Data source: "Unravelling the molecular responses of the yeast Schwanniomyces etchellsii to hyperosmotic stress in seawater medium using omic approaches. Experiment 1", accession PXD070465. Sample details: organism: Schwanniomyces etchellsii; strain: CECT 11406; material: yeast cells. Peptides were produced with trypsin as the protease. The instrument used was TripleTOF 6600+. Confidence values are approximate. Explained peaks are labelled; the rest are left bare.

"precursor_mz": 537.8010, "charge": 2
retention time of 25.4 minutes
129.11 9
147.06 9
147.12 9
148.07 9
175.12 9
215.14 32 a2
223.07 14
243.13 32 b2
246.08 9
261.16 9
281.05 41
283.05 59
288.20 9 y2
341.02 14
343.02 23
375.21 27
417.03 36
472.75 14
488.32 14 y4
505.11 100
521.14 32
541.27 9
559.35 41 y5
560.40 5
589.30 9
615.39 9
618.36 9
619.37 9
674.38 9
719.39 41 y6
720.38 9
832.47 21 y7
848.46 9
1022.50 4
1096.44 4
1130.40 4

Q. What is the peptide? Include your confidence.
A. ELLC[Carbamidomethyl]ALSLR [0.99]

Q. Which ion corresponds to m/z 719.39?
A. m/z 719.39 is due to y6, that is, the last 6 residues (CALSLR), charge 1+.